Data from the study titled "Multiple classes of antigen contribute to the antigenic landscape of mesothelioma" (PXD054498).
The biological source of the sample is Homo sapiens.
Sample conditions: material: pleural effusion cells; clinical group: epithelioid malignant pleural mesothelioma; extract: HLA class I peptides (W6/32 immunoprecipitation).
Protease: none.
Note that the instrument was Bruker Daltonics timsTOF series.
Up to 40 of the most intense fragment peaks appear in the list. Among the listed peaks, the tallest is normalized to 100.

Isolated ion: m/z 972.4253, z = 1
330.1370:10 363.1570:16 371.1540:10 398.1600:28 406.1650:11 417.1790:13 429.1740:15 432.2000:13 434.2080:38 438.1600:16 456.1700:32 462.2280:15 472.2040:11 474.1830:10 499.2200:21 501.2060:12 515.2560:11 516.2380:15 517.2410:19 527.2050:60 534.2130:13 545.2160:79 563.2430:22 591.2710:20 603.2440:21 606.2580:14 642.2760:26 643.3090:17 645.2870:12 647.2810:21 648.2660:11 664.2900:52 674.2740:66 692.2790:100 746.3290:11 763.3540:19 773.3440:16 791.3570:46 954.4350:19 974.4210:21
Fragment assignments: 643.3090 -> y6, 330.1370 -> b3, 474.1830 -> b5, 545.2160 -> b6, 692.2790 -> b7, 791.3570 -> b8, 456.1700 -> b5-H2O, 527.2050 -> b6-H2O, 674.2740 -> b7-H2O, 773.3440 -> b8-H2O, 664.2900 -> a7, 763.3540 -> a8, 954.4350 -> parent-H2O
Ranking:
1. EEASGAFVY (confidence 99%)
Chemical formula: C44H61N9O16
Theoretical neutral mass: 971.4236 Da
Share of listed intensity explained: 54%
Organism: Homo sapiens
Precursor neutral mass: 971.418 Da
Order not shown by the fragments: E1-A3, S4-G5